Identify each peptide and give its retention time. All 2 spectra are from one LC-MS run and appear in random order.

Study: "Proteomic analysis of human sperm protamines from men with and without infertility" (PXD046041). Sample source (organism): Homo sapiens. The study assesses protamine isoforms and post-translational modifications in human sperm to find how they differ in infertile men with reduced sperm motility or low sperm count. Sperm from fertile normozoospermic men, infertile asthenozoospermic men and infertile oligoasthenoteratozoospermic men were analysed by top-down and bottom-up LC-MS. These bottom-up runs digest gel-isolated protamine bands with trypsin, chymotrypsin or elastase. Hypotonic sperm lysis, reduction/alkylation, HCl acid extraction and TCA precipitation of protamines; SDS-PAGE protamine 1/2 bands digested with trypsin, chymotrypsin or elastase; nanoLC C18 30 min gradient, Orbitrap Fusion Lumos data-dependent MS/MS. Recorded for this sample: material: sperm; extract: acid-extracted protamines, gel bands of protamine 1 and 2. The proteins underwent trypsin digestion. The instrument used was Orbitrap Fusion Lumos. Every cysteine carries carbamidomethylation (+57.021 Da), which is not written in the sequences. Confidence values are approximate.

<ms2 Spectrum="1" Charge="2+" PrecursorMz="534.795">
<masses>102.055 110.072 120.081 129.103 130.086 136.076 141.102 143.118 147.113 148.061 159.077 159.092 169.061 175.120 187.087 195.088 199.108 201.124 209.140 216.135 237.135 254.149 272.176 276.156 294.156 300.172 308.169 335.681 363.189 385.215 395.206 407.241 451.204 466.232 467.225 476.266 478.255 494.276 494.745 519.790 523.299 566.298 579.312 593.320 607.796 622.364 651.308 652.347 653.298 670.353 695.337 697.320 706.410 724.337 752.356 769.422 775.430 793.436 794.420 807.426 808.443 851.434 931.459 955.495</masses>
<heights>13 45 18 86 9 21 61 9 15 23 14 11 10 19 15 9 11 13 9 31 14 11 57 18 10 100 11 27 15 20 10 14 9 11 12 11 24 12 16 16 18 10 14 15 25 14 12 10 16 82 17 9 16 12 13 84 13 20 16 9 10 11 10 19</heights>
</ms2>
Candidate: LWVHGLSKE
Certainty: near certain
Next best: none close
Fragment matches: y1+ 148.061, y2+ 276.156, y3+ 363.189, y6+ 670.353, y6++ 335.681, y7+ 769.422, y7++ 385.215, y8+ 955.495, y8++ 478.255, b2+ 300.172, b5+ 593.320, b6+ 706.410, b7+ 793.436, y6-H2O+ 652.347, b7-H2O+ 775.430, a2+ 272.176, int. HG 195.088, int. LS 201.124, int. VH-CO 209.140, int. SK 216.135, int. VH 237.135, int. VHG 294.156, int. HGLS 395.206, int. VHGL 407.241, imm E 102.055, imm H 110.072, imm W 159.092
tR = 17.4 min

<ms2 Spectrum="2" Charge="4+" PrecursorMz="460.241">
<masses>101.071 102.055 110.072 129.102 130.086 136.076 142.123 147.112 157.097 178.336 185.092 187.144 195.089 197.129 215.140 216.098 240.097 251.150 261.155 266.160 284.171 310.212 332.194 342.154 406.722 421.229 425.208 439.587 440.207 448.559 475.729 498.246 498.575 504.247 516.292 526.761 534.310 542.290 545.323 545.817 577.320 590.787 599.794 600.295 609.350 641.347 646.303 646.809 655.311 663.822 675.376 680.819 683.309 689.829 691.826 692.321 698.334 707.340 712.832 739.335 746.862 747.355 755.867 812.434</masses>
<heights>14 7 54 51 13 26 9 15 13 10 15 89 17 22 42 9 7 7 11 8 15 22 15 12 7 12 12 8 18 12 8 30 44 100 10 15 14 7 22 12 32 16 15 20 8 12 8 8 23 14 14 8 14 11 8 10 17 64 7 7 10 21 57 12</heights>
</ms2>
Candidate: ITIPSQEQEHSQKANK
Certainty: near certain
Next best: none close
Fragment matches: y1+ 147.112, y2+ 261.155, y3+ 332.194, y6+ 675.376, y7+ 812.434, y7++ 406.722, y10++ 599.794, y11++ 663.822, y12++ 707.340, y13++ 755.867, y13+++ 504.247, b2+ 215.140, b12++ 689.829, y1-H2O+ 129.102, y1-NH3+ 130.086, y9-NH3++ 526.761, y10-H2O++ 590.787, y11-NH3++ 655.311, y12-H2O++ 698.334, y13-H2O++ 746.862, y13-NH3++ 747.355, b2-H2O+ 197.129, b3-H2O+ 310.212, b12-H2O++ 680.819, a2+ 187.144, int. PS-CO 157.097, int. PS 185.092, int. SQ 216.098, imm Q 101.071, imm E 102.055, imm H 110.072, y10++ 13C 600.295
tR = 13.0 min